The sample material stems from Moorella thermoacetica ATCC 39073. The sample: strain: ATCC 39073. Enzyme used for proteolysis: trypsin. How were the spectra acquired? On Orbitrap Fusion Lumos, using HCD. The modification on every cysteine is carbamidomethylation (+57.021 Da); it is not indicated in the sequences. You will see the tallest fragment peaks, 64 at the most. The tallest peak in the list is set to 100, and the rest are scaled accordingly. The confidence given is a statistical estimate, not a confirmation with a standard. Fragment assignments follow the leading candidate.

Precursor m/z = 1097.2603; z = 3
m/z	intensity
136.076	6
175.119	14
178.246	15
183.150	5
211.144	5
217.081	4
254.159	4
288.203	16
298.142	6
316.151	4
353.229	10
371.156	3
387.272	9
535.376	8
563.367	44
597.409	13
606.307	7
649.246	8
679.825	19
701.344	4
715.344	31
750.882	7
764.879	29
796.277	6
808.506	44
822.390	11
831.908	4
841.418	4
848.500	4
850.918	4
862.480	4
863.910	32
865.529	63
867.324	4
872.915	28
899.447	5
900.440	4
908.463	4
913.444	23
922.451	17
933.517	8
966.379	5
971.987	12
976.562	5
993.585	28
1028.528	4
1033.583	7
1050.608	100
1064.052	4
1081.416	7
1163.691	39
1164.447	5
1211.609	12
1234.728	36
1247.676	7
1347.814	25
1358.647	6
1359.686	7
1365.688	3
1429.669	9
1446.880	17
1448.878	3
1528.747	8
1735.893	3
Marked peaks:
mz,ion
175.119,y1 +R
288.203,y2 +L
387.272,y3 +V
597.409,y5 +PL
808.506,y7 +PN
865.529,y8 +G
993.585,y9 +Q
1050.608,y10 +G
1163.691,y11 +I
1234.728,y12 +A
1347.814,y13 +I
1446.880,y14 +V
254.159,b2 +RP
353.229,b3 +V
563.367,b5 +PI
933.517,b9
1211.609,b11 +YD
606.307,b11++
1358.647,b12 +M(ox)
679.825,b12++
1429.669,b13 +A
715.344,b13++
1528.747,b14 +V
764.879,b14++
822.390,b15++ +D
872.915,b16++ +T
922.451,b17++ +V
971.987,b18++ +V
1028.528,b19++ +I
1064.052,b20++ +A
848.500,y8-NH3
976.562,y9-NH3
1033.583,y10-NH3
1365.688,b13-CH4SO
863.910,b16-H2O++
913.444,b17-H2O++
535.376,a5
183.150,int PI-CO
211.144,int PI
217.081,int SE
298.142,int VDT-H2O
316.151,int VDT
371.156,int PGSE
649.246,int PGSEYD
136.076,imm(Y)
Candidates:
#1 RPVPIPGSEYDM(ox)AVDTVVIAIGQGPNPLVLR	99%
Precursor mass error: +1.5 ppm | Intensity explained: 88% | Bonds covered: 22 of 30 | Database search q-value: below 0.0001 | Neutral mass: 3288.759 Da